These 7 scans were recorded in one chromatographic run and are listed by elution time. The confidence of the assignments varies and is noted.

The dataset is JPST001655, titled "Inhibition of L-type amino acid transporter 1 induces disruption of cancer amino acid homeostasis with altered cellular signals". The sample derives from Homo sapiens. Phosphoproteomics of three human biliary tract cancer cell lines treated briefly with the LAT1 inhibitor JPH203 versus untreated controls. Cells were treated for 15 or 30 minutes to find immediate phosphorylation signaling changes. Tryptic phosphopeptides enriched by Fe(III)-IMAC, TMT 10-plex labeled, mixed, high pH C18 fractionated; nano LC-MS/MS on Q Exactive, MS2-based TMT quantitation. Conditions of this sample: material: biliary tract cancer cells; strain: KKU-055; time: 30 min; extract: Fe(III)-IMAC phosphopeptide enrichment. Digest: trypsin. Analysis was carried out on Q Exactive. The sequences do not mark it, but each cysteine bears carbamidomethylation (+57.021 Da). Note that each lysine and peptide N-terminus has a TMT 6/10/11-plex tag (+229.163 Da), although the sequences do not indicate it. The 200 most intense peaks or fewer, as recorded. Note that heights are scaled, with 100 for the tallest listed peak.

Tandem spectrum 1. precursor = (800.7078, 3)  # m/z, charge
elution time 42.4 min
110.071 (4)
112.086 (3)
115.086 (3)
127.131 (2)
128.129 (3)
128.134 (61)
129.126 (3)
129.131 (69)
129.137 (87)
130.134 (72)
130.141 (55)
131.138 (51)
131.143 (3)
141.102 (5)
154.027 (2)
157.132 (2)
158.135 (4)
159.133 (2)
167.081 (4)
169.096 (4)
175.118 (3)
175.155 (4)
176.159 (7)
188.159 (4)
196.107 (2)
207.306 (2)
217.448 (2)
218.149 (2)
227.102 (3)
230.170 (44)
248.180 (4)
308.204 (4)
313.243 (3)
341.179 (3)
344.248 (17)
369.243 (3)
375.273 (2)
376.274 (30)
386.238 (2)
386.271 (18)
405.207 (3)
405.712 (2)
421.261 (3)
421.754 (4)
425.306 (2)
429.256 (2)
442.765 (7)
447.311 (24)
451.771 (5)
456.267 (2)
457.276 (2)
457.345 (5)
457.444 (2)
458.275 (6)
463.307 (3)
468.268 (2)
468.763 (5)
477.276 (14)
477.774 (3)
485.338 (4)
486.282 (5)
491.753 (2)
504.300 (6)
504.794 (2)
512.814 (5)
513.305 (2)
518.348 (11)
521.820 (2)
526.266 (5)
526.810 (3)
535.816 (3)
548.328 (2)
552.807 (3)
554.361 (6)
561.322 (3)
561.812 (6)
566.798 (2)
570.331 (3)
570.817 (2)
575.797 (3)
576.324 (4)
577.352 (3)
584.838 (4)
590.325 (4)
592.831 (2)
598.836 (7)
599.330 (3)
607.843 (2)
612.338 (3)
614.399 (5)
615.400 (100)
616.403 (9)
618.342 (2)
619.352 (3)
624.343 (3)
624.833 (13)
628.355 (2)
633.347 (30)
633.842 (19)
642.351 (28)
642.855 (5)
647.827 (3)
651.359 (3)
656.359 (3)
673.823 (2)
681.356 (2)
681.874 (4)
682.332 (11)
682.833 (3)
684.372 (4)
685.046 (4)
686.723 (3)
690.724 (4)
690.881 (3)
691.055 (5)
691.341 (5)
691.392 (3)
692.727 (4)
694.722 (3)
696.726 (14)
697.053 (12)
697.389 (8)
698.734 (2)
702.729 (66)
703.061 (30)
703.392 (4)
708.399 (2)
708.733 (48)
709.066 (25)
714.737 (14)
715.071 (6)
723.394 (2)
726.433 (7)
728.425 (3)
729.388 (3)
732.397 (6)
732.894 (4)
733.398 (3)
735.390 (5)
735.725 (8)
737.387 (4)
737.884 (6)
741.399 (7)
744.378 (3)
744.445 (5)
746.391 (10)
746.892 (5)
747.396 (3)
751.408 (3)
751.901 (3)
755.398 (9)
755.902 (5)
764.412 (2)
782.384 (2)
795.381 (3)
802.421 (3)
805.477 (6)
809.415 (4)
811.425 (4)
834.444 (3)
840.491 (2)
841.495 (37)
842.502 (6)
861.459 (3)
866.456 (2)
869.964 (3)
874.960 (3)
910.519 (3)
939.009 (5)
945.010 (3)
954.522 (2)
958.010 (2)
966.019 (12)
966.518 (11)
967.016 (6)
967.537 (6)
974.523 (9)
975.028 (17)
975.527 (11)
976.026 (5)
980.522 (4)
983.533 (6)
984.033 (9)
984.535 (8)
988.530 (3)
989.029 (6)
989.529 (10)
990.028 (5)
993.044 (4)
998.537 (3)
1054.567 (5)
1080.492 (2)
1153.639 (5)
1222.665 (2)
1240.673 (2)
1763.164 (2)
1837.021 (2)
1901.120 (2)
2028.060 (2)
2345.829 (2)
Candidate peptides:
* RVS[+79.9663]SSRS[+79.9663]VSGS[+79.9663]PEPAAK [about even, 45%]
* RVSS[+79.9663]SRS[+79.9663]VSGS[+79.9663]PEPAAK [less likely, 25%]
* RVSSS[+79.9663]RS[+79.9663]VSGS[+79.9663]PEPAAK [less likely, 15%]
Same sequence; the site is what is uncertain.
Precursor neutral mass: 2399.102 Da
Labelled peaks, assuming the first: {"376.274": "y1", "447.311": "y2", "518.348": "y3", "615.400": "y4", "308.204": "y4++", "744.445": "y5", "841.495": "y6", "386.271": "b1", "485.338": "b2", "491.753": "b6++", "726.433": "y5-H2O", "910.519": "y7-H3PO4", "967.537": "y8-H3PO4", "1054.567": "y9-H3PO4", "1153.639": "y10-H3PO4", "782.384": "y13-H3PO4++", "554.361": "b3-H3PO4", "728.425": "b5-H3PO4", "442.765": "b6-H3PO4++", "526.266": "b7-H3PO4++", "575.797": "b8-H3PO4++", "647.827": "b10-H3PO4++", "457.345": "a2", "624.343": "a3", "112.086": "Imm-R-NH3", "230.170": "intact tag", "127.131": "tag reporter", "128.129": "tag reporter", "128.134": "tag reporter", "129.126": "tag reporter", "129.131": "tag reporter", "129.137": "tag reporter", "130.134": "tag reporter", "130.141": "tag reporter", "131.138": "tag reporter", "131.143": "tag reporter", "616.403": "y4 M+1", "842.502": "y6 M+1"}

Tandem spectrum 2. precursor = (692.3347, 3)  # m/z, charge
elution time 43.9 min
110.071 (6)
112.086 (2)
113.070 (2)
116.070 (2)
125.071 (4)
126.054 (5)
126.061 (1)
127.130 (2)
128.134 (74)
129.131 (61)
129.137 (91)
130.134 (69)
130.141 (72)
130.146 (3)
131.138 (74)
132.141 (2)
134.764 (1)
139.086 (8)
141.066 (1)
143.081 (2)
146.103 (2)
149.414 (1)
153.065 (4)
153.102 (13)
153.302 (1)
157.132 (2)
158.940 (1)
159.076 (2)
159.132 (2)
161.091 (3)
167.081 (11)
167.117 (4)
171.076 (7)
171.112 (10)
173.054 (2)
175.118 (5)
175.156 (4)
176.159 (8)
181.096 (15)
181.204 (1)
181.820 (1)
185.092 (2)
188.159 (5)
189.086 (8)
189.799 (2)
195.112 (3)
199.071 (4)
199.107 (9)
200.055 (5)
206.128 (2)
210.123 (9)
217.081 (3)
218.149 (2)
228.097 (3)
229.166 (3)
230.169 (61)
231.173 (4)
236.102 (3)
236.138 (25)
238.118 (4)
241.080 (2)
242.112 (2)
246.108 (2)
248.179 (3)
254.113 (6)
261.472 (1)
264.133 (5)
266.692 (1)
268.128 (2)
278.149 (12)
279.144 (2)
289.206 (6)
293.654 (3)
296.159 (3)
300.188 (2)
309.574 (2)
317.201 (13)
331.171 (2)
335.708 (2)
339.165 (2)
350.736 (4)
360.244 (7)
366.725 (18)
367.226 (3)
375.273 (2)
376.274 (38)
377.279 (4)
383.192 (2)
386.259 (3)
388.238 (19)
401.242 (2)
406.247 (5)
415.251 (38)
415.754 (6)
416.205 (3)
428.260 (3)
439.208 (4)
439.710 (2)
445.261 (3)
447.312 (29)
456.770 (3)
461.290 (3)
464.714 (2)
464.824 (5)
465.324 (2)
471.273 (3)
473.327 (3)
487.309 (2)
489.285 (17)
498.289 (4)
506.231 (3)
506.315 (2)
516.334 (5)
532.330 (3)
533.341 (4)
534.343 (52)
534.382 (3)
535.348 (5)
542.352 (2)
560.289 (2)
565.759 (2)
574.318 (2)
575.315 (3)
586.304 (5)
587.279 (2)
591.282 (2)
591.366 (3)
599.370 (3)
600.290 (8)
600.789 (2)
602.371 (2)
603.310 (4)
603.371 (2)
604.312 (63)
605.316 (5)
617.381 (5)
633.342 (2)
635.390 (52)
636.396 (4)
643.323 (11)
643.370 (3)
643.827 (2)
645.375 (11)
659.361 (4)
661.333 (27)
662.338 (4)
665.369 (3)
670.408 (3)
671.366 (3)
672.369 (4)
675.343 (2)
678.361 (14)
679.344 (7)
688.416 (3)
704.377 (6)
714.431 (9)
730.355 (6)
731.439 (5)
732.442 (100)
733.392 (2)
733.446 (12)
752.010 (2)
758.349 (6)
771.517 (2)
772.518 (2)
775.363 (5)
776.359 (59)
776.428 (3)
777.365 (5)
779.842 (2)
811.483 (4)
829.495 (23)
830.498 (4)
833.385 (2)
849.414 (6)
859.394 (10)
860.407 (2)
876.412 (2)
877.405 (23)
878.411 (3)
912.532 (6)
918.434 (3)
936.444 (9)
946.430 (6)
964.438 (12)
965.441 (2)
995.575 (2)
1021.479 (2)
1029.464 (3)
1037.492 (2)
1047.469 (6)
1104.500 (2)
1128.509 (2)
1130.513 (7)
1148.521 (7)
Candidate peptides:
* SATDGN[+0.9840]TS[+79.9663]TTPPTSAK [highly likely, 90%]
Elemental formula: C77[13C]8H142N19[15N]2O36P; Mass error: -2.4 ppm; Precursor neutral mass: 2073.982 Da
Labelled peaks: {"376.274": "y1", "447.312": "y2", "534.343": "y3", "635.390": "y4", "732.442": "y5", "366.725": "y5++", "829.495": "y6", "415.251": "y6++", "317.201": "b1", "388.238": "b2", "489.285": "b3", "604.312": "b4", "661.333": "b5", "776.359": "b6", "877.405": "b7", "516.334": "y3-H2O", "617.381": "y4-H2O", "714.431": "y5-H2O", "811.483": "y6-H2O", "406.247": "y6-H2O++", "912.532": "y7-H2O", "456.770": "y7-H2O++", "591.282": "y9-NH3++", "471.273": "b3-H2O", "586.304": "b4-H2O", "643.323": "b5-H2O", "758.349": "b6-H2O", "859.394": "b7-H2O", "946.430": "b8-H3PO4", "1047.469": "b9-H3PO4", "1148.521": "b10-H3PO4", "289.206": "a1", "360.244": "a2", "461.290": "a3", "633.342": "a5", "849.414": "a7", "141.066": "int SA-H2O", "159.076": "int SA", "161.091": "int TS-CO", "167.117": "int PP-CO", "171.076": "int TS-H2O", "171.112": "int TP-CO", "173.054": "int DG", "181.096": "int TP-H2O", "189.086": "int TS", "195.112": "int PP", "199.071": "int TD-H2O", "199.107": "int TP", "217.081": "int TD", "278.149": "int TPP-H2O", "296.159": "int TPP", "383.192": "int PPTS", "230.169": "intact tag", "127.130": "tag reporter", "128.134": "tag reporter", "129.131": "tag reporter", "129.137": "tag reporter", "130.134": "tag reporter", "130.141": "tag reporter", "130.146": "tag reporter", "131.138": "tag reporter", "132.141": "tag reporter M+1", "231.173": "intact tag M+1", "367.226": "y5++ M+1", "377.279": "y1 M+1", "415.754": "y6++ M+1", "535.348": "y3 M+1", "605.316": "b4 M+1", "636.396": "y4 M+1", "662.338": "b5 M+1", "733.446": "y5 M+1", "777.365": "b6 M+1", "830.498": "y6 M+1", "878.411": "b7 M+1"}

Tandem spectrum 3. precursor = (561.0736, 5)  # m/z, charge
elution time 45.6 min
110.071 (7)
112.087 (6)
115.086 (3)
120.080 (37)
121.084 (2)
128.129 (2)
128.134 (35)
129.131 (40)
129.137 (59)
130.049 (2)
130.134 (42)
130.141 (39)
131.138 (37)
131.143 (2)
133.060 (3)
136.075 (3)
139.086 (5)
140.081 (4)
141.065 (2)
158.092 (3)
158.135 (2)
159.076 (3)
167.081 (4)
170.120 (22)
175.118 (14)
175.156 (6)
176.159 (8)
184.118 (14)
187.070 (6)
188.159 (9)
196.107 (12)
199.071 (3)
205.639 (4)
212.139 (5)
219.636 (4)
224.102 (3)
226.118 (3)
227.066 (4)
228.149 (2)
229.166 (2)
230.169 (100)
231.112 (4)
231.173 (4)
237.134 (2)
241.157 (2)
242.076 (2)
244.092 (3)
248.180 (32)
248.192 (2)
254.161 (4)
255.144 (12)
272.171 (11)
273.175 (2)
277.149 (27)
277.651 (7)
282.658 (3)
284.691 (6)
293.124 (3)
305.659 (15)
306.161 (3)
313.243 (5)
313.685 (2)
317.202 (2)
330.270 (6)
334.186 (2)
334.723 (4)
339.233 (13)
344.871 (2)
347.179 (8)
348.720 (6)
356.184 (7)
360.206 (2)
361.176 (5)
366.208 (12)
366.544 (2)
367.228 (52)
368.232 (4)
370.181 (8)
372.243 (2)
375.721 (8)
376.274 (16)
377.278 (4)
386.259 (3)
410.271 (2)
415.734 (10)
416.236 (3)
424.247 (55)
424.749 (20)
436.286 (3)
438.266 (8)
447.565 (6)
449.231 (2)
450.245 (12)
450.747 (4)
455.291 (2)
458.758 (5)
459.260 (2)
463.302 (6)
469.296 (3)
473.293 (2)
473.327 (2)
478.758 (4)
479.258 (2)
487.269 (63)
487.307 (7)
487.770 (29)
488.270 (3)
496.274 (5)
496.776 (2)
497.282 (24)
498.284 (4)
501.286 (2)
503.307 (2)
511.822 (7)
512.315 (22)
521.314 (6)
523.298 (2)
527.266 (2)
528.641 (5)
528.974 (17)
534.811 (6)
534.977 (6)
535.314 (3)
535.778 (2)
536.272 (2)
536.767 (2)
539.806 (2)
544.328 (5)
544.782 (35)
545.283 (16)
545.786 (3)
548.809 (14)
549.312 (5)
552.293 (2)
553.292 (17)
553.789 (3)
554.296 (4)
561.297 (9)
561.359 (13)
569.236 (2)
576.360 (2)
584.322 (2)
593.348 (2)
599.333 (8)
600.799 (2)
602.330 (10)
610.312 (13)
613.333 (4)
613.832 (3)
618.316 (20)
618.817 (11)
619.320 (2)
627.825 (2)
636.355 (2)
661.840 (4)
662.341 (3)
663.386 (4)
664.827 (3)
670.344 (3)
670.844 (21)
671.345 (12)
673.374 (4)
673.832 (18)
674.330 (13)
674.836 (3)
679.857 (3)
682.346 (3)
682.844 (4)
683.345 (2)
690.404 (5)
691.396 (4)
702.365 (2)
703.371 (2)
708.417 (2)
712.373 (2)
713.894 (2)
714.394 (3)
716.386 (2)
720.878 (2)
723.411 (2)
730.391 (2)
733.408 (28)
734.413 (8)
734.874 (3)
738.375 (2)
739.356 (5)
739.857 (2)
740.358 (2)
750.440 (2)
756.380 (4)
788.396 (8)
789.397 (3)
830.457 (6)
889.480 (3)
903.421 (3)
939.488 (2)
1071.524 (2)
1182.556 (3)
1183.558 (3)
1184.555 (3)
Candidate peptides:
* HADGEKEDQFN[+0.9840]GS[+79.9663]PPRPQPR [highly likely, 90%]
Elemental formula: C111[13C]8H184N33[15N]2O41P; Mass error: -0.7 ppm; Precursor neutral mass: 2800.332 Da
Labelled peaks: {"175.118": "y1", "272.171": "y2", "497.282": "y4", "750.440": "y6", "375.721": "y6++", "424.247": "y7++", "367.228": "b1", "184.118": "b1++", "438.266": "b2", "219.636": "b2++", "553.292": "b3", "277.149": "b3++", "610.312": "b4", "305.659": "b4++", "739.356": "b5", "370.181": "b5++", "548.809": "b6++", "366.208": "b6+++", "613.333": "b7++", "670.844": "b8++", "447.565": "b8+++", "734.874": "b9++", "158.092": "y1-NH3", "254.161": "y2-H2O", "255.144": "y2-NH3", "636.355": "y5-NH3", "733.408": "y6-NH3", "830.457": "y7-NH3", "415.734": "y7-NH3++", "458.758": "y8-H3PO4++", "487.269": "y9-H3PO4++", "544.782": "y10-H3PO4++", "618.316": "y11-H3PO4++", "682.346": "y12-H3PO4++", "361.176": "b5-H2O++", "539.806": "b6-H2O++", "661.840": "b8-H2O++", "339.233": "a1", "410.271": "a2", "159.076": "int AD-CO", "187.070": "int AD", "226.118": "int PQ", "244.092": "int DQ", "469.296": "int EK-H2O", "487.307": "int EK", "544.328": "int GEK", "584.322": "int KED-H2O", "602.330": "int KED", "673.374": "int GEKE", "730.391": "int KEDQ", "110.071": "Imm-H", "112.087": "Imm-R-NH3", "120.080": "Imm-F", "230.169": "intact tag", "128.129": "tag reporter", "128.134": "tag reporter", "129.131": "tag reporter", "129.137": "tag reporter", "130.134": "tag reporter", "130.141": "tag reporter", "131.138": "tag reporter", "131.143": "tag reporter", "121.084": "Imm-F M+1", "231.173": "intact tag M+1", "273.175": "y2 M+1", "277.651": "b3++ M+1", "306.161": "b4++ M+1", "366.544": "b6+++ M+1", "368.232": "b1 M+1", "416.236": "y7-NH3++ M+1", "424.749": "y7++ M+1", "459.260": "y8-H3PO4++ M+1", "487.770": "y9-H3PO4++ M+1", "488.270": "y9-H3PO4++ M+2", "498.284": "y4 M+1", "545.283": "y10-H3PO4++ M+1", "545.786": "y10-H3PO4++ M+2", "549.312": "b6++ M+1", "554.296": "b3 M+1", "613.832": "b7++ M+1", "618.817": "y11-H3PO4++ M+1", "619.320": "y11-H3PO4++ M+2", "662.341": "b8-H2O++ M+1", "671.345": "b8++ M+1", "682.844": "y12-H3PO4++ M+1", "683.345": "y12-H3PO4++ M+2", "734.413": "y6-NH3 M+1", "740.358": "b5 M+1"}

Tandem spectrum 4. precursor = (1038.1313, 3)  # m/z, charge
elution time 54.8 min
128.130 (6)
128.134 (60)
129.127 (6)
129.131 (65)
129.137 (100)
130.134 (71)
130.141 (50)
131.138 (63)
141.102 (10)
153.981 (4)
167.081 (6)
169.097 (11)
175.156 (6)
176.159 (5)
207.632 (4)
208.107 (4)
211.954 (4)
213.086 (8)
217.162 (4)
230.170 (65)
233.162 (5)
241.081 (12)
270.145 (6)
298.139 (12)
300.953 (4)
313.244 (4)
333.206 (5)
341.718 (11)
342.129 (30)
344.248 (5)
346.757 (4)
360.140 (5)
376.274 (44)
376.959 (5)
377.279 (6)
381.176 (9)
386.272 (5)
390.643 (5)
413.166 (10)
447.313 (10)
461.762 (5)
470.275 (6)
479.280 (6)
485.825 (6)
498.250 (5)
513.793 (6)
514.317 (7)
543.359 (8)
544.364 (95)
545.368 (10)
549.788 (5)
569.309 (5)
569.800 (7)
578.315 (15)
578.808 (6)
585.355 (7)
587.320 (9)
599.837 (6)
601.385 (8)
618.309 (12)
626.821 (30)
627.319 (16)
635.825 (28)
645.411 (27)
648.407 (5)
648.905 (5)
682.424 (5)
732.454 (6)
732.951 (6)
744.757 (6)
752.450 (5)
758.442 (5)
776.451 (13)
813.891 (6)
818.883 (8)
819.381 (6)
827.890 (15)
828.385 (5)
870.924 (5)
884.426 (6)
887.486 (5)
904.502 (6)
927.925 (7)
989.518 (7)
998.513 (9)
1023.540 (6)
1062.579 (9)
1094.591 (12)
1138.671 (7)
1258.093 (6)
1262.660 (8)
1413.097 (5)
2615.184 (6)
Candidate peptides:
* RRAS[+79.9663]WASENGET[+79.9663]DAEGTQMTPAK at M+1 [more likely than not, 65%]
* RRASWAS[+79.9663]EN[+0.9840]GET[+79.9663]DAEGTQMTPAK [less likely, 30%]
Precursor neutral mass: 3111.372 Da (M+1 peak)
Labelled peaks, assuming the first: {"376.274": "y1", "447.313": "y2", "544.364": "y3", "645.411": "y4", "776.451": "y5", "904.502": "y6", "1062.579": "y8", "1262.660": "y10", "386.272": "b1", "758.442": "y5-H2O", "887.486": "y6-NH3", "682.424": "b4-H3PO4", "341.718": "b4-H3PO4++", "470.275": "b6-H3PO4++", "513.793": "b7-H3PO4++", "578.315": "b8-H3PO4++", "270.145": "int TPA", "230.170": "intact tag", "128.130": "tag reporter", "128.134": "tag reporter", "129.127": "tag reporter", "129.131": "tag reporter", "129.137": "tag reporter", "130.134": "tag reporter", "130.141": "tag reporter", "131.138": "tag reporter", "377.279": "y1 M+1", "545.368": "y3 M+1"}

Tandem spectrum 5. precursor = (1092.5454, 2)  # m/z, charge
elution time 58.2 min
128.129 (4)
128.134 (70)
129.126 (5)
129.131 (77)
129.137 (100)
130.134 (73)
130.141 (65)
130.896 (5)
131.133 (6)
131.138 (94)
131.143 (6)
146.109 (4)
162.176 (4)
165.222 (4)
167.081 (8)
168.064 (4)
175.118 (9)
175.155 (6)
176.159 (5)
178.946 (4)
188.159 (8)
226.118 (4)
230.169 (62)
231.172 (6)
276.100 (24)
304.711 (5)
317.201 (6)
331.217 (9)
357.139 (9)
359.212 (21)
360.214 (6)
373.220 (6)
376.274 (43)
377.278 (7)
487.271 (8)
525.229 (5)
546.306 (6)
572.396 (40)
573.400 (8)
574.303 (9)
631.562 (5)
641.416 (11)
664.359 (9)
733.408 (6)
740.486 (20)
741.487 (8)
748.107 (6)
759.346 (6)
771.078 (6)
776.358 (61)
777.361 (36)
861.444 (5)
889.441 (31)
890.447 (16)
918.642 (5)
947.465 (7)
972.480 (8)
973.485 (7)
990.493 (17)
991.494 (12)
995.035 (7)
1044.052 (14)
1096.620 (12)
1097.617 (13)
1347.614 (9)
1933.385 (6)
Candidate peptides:
* EQSSDLTPSGDVS[+79.9663]PVK [almost certain, 99%]
Elemental formula: C84[13C]8H153N20[15N]2O36P; Mass error: -0.1 ppm; Precursor neutral mass: 2183.076 Da
Labelled peaks: {"376.274": "y1", "572.396": "y3", "359.212": "b1", "487.271": "b2", "574.303": "b3", "776.358": "b5", "889.441": "b6", "990.493": "b7", "641.416": "y4-H3PO4", "740.486": "y5-H3PO4", "1096.620": "y9-H3PO4", "972.480": "b7-H2O", "331.217": "a1", "546.306": "a3", "861.444": "a6", "357.139": "int PSGD", "230.169": "intact tag", "128.129": "tag reporter", "128.134": "tag reporter", "129.126": "tag reporter", "129.131": "tag reporter", "129.137": "tag reporter", "130.134": "tag reporter", "130.141": "tag reporter", "131.133": "tag reporter", "131.138": "tag reporter", "131.143": "tag reporter", "231.172": "intact tag M+1", "360.214": "b1 M+1", "377.278": "y1 M+1", "573.400": "y3 M+1", "741.487": "y5-H3PO4 M+1", "777.361": "b5 M+1", "890.447": "b6 M+1", "973.485": "b7-H2O M+1", "991.494": "b7 M+1", "1097.617": "y9-H3PO4 M+1"}

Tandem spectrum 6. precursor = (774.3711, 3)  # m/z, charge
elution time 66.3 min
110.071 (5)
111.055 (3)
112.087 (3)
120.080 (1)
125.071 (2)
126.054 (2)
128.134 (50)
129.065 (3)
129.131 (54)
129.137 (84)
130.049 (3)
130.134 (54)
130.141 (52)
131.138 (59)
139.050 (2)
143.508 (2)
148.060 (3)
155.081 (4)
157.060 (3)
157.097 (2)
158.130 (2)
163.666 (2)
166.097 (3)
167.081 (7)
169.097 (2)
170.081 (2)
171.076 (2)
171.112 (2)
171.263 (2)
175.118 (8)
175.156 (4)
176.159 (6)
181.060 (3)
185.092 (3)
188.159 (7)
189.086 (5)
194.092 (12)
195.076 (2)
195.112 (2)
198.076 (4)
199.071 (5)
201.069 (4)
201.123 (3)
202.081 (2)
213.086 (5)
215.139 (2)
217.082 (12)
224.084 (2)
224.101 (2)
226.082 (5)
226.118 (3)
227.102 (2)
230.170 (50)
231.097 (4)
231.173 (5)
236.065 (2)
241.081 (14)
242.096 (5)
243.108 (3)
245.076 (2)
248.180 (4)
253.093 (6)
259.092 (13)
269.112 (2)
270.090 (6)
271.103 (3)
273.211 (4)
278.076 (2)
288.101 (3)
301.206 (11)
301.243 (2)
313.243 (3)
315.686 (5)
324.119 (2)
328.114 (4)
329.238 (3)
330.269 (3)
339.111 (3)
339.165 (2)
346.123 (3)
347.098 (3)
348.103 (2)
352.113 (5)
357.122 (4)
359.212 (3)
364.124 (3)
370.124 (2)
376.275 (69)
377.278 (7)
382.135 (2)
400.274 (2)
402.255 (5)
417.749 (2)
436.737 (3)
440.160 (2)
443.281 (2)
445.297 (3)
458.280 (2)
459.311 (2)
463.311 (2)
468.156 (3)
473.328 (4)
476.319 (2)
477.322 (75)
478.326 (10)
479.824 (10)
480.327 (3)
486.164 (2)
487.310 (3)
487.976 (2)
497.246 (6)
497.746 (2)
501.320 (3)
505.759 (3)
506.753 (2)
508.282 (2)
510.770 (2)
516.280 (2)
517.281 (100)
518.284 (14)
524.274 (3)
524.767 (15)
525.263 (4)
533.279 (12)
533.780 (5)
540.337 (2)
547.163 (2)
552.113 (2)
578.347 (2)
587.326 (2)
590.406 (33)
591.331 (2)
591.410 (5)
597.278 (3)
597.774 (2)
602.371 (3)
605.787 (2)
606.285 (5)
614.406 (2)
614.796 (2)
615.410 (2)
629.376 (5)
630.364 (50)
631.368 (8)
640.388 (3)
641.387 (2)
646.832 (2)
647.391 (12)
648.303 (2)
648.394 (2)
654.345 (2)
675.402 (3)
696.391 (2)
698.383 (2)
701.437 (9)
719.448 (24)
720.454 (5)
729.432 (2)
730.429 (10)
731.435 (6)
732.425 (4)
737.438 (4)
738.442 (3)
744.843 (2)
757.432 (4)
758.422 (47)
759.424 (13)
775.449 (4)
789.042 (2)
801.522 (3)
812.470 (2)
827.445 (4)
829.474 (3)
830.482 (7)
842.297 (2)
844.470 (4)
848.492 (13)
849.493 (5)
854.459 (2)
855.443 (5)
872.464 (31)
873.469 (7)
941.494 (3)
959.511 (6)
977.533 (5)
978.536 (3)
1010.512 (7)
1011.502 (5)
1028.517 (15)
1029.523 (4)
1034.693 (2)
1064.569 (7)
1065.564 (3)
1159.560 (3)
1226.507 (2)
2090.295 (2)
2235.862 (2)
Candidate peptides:
* ATDLQNSS[+79.9663]MSEEELTK [more likely than not, 65%]
* ATDLQNS[+79.9663]SMSEEELTK [less likely, 35%]
Same sequence; the site is what is uncertain.
Precursor neutral mass: 2320.091 Da
Labelled peaks, assuming the first: {"376.275": "y1", "477.322": "y2", "590.406": "y3", "719.448": "y4", "848.492": "y5", "977.533": "y6", "1064.569": "y7", "301.206": "b1", "402.255": "b2", "517.281": "b3", "630.364": "b4", "758.422": "b5", "872.464": "b6", "459.311": "y2-H2O", "701.437": "y4-H2O", "830.482": "y5-H2O", "524.274": "y7-NH3++", "854.459": "b6-H2O", "855.443": "b6-NH3", "941.494": "b7-H2O", "1028.517": "b8-H3PO4", "1159.560": "b9-H3PO4", "273.211": "a1", "602.371": "a4", "730.429": "a5", "844.470": "a6", "189.086": "int TD-CO", "199.071": "int TD-H2O", "202.081": "int NS", "215.139": "int LT", "217.082": "int TD", "231.097": "int EE-CO", "241.081": "int EE-H2O", "243.108": "int QN", "259.092": "int EE", "328.114": "int SEE-H2O", "346.123": "int SEE", "230.170": "intact tag", "128.134": "tag reporter", "129.131": "tag reporter", "129.137": "tag reporter", "130.134": "tag reporter", "130.141": "tag reporter", "131.138": "tag reporter", "231.173": "intact tag M+1", "377.278": "y1 M+1", "478.326": "y2 M+1", "518.284": "b3 M+1", "591.410": "y3 M+1", "631.368": "b4 M+1", "720.454": "y4 M+1", "731.435": "a5 M+1", "759.424": "b5 M+1", "849.493": "y5 M+1", "873.469": "b6 M+1", "978.536": "y6 M+1", "1029.523": "b8-H3PO4 M+1", "1065.564": "y7 M+1"}

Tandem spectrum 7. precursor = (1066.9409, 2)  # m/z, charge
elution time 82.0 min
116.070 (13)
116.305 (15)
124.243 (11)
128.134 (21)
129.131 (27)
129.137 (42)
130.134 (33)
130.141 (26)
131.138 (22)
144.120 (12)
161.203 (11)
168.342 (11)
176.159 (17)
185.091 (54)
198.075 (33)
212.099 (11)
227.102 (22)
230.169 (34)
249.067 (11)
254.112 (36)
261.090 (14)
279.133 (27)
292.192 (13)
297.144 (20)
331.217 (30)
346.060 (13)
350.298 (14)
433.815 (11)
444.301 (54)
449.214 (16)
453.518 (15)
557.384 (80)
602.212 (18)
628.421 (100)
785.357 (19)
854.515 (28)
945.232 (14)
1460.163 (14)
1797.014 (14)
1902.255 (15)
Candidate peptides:
* TLLAPEMEDNEMSCS[+79.9663]P [more likely than not, 80%]
* TLLAPEMEDNEMS[+79.9663]CSP [less likely, 5%]
Same sequence; the site is what is uncertain.
Precursor neutral mass: 2131.867 Da
Labelled peaks, assuming the first: {"116.070": "y1", "331.217": "b1", "444.301": "b2", "557.384": "b3", "628.421": "b4", "854.515": "b6", "185.091": "y2-H3PO4", "227.102": "int PE", "261.090": "int EM", "602.212": "int PEMED", "230.169": "intact tag", "128.134": "tag reporter", "129.131": "tag reporter", "129.137": "tag reporter", "130.134": "tag reporter", "130.141": "tag reporter", "131.138": "tag reporter"}